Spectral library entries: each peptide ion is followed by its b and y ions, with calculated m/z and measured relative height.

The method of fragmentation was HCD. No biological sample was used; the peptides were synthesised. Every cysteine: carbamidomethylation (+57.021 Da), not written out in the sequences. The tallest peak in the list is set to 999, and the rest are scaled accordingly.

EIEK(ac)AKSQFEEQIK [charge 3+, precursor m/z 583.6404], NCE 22
[
147.113 (int. 50) (y1)
243.134 (int. 70) (b2)
259.153 (int. 10) (y4(2+))
260.197 (int. 10) (y2)
323.674 (int. 10) (y5(2+))
397.208 (int. 120) (y6(2+))
461.237 (int. 60) (y7(2+))
478.756 (int. 20) (b8(2+))
504.753 (int. 60) (y8(2+))
517.298 (int. 80) (y4)
568.801 (int. 450) (y9(2+))
604.320 (int. 939) (y10(2+))
646.341 (int. 230) (y5)
689.372 (int. 519) (y11(2+))
753.894 (int. 999) (y12(2+))
793.409 (int. 310) (y6)
810.436 (int. 70) (y13(2+))
921.468 (int. 20) (y7)
1008.500 (int. 40) (y8)
]

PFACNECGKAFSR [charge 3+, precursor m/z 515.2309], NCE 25
[
245.128 (int. 130) (b2)
316.166 (int. 40) (b3)
333.190 (int. 30) (y6(2+))
409.219 (int. 30) (y3)
413.205 (int. 50) (y7(2+))
480.257 (int. 90) (y4)
534.748 (int. 70) (y9(2+))
608.352 (int. 10) (y5)
614.763 (int. 200) (y10(2+))
641.771 (int. 30) (b11(2+))
650.282 (int. 999) (y11(2+))
665.373 (int. 50) (y6)
719.282 (int. 10) (b6)
723.816 (int. 659) (y12(2+))
825.404 (int. 30) (y7)
1068.489 (int. 10) (y9)
]

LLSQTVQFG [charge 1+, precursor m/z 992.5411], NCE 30
[
227.175 (int. 999) (b2)
314.207 (int. 822) (b3)
351.166 (int. 483) (y3)
442.266 (int. 677) (b4)
543.314 (int. 886) (b5)
642.382 (int. 483) (b6)
770.441 (int. 210) (b7)
917.509 (int. 177) (b8)
]

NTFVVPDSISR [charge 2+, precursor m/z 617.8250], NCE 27
[
216.098 (int. 280) (b2)
337.677 (int. 30) (y6(2+))
363.166 (int. 310) (b3)
387.211 (int. 40) (y7(2+))
462.235 (int. 270) (b4)
510.280 (int. 20) (y9(2+))
561.303 (int. 70) (b5)
577.294 (int. 20) (y5)
674.347 (int. 999) (y6)
773.415 (int. 559) (y7)
872.484 (int. 430) (y8)
1019.552 (int. 300) (y9)
]

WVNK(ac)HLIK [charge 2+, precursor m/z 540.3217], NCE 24
[
147.113 (int. 210) (y1)
260.197 (int. 90) (y2)
286.155 (int. 250) (b2)
373.281 (int. 50) (y3)
397.748 (int. 70) (y6(2+))
400.198 (int. 40) (b3)
410.727 (int. 40) (b6(2+))
447.282 (int. 100) (y7(2+))
467.269 (int. 30) (b7(2+))
510.340 (int. 80) (y4)
570.303 (int. 30) (b4)
680.445 (int. 80) (y5)
707.362 (int. 50) (b5)
794.488 (int. 999) (y6)
820.446 (int. 160) (b6)
893.557 (int. 220) (y7)
933.531 (int. 240) (b7)
]

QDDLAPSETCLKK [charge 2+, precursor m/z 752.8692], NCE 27
[
147.113 (int. 30) (y1)
244.093 (int. 50) (b2)
275.208 (int. 20) (y2)
359.120 (int. 130) (b3)
472.204 (int. 100) (b4)
481.752 (int. 80) (y8(2+))
517.271 (int. 40) (y9(2+))
543.241 (int. 160) (b5)
631.326 (int. 40) (y11(2+))
649.370 (int. 30) (y5)
679.816 (int. 20) (b12(2+))
688.840 (int. 30) (y12(2+))
865.445 (int. 40) (y7)
962.498 (int. 999) (y8)
1033.535 (int. 220) (y9)
1146.619 (int. 50) (y10)
1261.646 (int. 40) (y11)
]

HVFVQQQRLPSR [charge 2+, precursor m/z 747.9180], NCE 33
[
175.119 (int. 470) (y1)
237.135 (int. 999) (b2)
262.151 (int. 59) (y2)
359.204 (int. 353) (y3)
384.203 (int. 235) (b3)
472.288 (int. 215) (y4)
483.271 (int. 157) (b4)
568.820 (int. 59) (b9(2+))
611.330 (int. 118) (b5)
629.854 (int. 294) (y10(2+))
679.389 (int. 176) (y11(2+))
756.448 (int. 59) (y6)
1012.565 (int. 59) (y8)
1023.548 (int. 157) (b8)
1111.633 (int. 59) (y9)
1136.632 (int. 118) (b9)
1258.702 (int. 137) (y10)
1320.717 (int. 118) (b11)
]

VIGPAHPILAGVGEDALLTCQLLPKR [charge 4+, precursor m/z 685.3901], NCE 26
[
175.119 (int. 266) (y1)
213.160 (int. 932) (b2)
270.181 (int. 133) (b3)
400.267 (int. 932) (y3)
457.766 (int. 67) (y7(2+))
508.289 (int. 133) (y8(2+))
513.351 (int. 266) (y4)
513.808 (int. 67) (b11(2+))
564.832 (int. 266) (y9(2+))
575.330 (int. 67) (b6)
621.374 (int. 133) (y10(2+))
626.435 (int. 133) (y5)
656.375 (int. 133) (b14(2+))
656.892 (int. 133) (y11(2+))
714.406 (int. 200) (y12(2+))
754.493 (int. 67) (y6)
767.763 (int. 133) (y21(3+))
778.927 (int. 67) (y13(2+))
785.467 (int. 67) (b8)
807.438 (int. 666) (y14(2+))
842.800 (int. 999) (y24(3+))
856.972 (int. 67) (y15(2+))
880.495 (int. 133) (y25(3+))
885.483 (int. 200) (y16(2+))
898.551 (int. 67) (b9)
914.524 (int. 266) (y7)
921.001 (int. 133) (y17(2+))
969.588 (int. 67) (b10)
977.543 (int. 67) (y18(2+))
1015.572 (int. 400) (y8)
1026.609 (int. 266) (b11)
1082.612 (int. 400) (y20(2+))
1128.656 (int. 200) (y9)
]

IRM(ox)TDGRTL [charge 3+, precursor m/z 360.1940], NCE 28
[
132.102 (int. 40) (y1)
209.118 (int. 70) (b3(2+))
233.150 (int. 50) (y2)
259.641 (int. 10) (b4(2+))
270.192 (int. 190) (b2)
281.153 (int. 20) (y5(2+))
317.155 (int. 20) (b5(2+))
389.251 (int. 40) (y3)
405.195 (int. 10) (y7(2+))
417.228 (int. 90) (b3)
423.716 (int. 30) (b7(2+))
446.272 (int. 999) (y4)
474.240 (int. 230) (b8(2+))
483.245 (int. 519) (y8(2+))
518.276 (int. 70) (b4)
561.299 (int. 539) (y5)
662.347 (int. 80) (y6)
]

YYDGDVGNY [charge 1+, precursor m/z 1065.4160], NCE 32
[
182.081 (int. 80) (y1)
296.124 (int. 230) (y2)
327.134 (int. 729) (b2)
353.146 (int. 220) (y3)
442.161 (int. 589) (b3)
452.214 (int. 140) (y4)
499.182 (int. 220) (b4)
614.209 (int. 999) (b5)
713.278 (int. 130) (b6)
739.289 (int. 40) (y7)
770.299 (int. 70) (b7)
884.342 (int. 60) (b8)
]